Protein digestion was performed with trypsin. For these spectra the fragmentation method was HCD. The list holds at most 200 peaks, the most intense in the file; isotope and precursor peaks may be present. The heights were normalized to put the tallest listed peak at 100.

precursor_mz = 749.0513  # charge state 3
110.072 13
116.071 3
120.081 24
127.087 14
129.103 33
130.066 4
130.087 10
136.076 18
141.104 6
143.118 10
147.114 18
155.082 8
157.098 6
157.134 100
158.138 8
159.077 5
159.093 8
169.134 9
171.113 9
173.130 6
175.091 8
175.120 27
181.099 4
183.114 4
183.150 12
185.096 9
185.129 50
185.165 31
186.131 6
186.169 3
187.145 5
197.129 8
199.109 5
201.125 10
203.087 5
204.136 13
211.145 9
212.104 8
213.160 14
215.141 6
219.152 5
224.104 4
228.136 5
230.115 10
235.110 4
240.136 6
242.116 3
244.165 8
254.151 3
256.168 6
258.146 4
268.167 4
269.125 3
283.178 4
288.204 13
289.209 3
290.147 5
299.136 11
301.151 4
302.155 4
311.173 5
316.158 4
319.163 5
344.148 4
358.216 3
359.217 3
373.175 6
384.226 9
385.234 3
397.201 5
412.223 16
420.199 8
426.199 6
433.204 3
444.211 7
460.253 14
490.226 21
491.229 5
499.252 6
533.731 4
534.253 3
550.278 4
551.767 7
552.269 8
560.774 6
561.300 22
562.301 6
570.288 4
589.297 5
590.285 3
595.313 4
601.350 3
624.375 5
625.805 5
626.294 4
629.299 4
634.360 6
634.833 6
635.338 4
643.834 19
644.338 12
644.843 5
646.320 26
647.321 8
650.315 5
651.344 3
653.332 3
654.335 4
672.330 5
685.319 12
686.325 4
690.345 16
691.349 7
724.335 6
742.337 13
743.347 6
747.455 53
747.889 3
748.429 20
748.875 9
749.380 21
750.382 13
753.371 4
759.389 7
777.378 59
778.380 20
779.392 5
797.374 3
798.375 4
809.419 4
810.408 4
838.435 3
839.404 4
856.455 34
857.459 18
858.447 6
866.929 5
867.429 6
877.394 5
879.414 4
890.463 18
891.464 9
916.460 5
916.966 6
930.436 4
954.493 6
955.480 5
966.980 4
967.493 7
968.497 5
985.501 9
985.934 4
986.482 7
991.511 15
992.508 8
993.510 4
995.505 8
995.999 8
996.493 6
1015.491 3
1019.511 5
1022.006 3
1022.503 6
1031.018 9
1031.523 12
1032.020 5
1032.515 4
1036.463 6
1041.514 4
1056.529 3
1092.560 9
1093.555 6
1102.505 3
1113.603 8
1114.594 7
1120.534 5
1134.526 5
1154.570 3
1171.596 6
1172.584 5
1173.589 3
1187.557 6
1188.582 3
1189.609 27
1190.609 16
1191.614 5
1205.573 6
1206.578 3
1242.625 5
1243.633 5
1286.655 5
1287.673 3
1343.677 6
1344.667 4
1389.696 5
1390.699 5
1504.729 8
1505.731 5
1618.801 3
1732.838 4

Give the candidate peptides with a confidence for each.
1. ALAGTVDIDFEKEPIGVGNDGK, 99%

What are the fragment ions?
120.081: immonium F | 129.103: y1-H2O | 130.087: y1-NH3 | 147.114: y1 | 157.134: a2 | 158.138: a2 M+1 | 185.129: b2 | 186.131: b2 M+1 | 204.136: y2 | 212.104: int(AGT-H2O) | 230.115: int(AGT) | 240.136: int(GTV-H2O) | 256.168: b3 | 258.146: int(GTV) | 268.167: int(PIG) | 301.151: y3-H2O | 319.163: y3 | 344.148: int(DID) | 373.175: int(GTVD) | 433.204: y4 | 490.226: y5 | 491.229: y5 M+1 | 589.297: y6 | 629.299: y7-NH3 | 646.320: y7 | 647.321: y7 M+1 | 809.419: y15 2+ | 838.435: b9-H2O | 856.455: b9 | 857.459: b9 M+1 | 866.929: y16 2+ | 867.429: y16 2+ M+1 | 916.460: y17 2+ | 916.966: y17 2+ M+1 | 955.480: b19-NH3 2+ | 966.980: y18 2+ | 967.493: y10-H2O | 968.497: y10-H2O M+1 | 985.501: y10 | 986.482: y19-H2O 2+ | 995.505: y19 2+ | 995.999: y19 2+ M+1 | 996.493: y19 2+ M+2 | 1022.006: y20-H2O 2+ | 1022.503: y20-NH3 2+ | 1031.018: y20 2+ | 1031.523: y20 2+ M+1 | 1032.020: y20 2+ M+2 | 1032.515: y20 2+ M+3 | 1041.514: b21-NH3 2+ | 1113.603: y11 | 1242.625: y12 | 1243.633: y12 M+1 | 1389.696: b13 | 1390.699: b13 M+1 | 1504.729: y14 | 1505.731: y14 M+1 | 1732.838: y16

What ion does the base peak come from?
At m/z 157.134 the ion is a2, which denotes the first 2 residues (AL), charge 1+, minus CO.

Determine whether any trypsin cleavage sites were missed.
1 missed: after K12.

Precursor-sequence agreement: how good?
That is an error of +2.1 ppm, since the calculated m/z is 749.0497.

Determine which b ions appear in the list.
b2, b3, b9 and b13.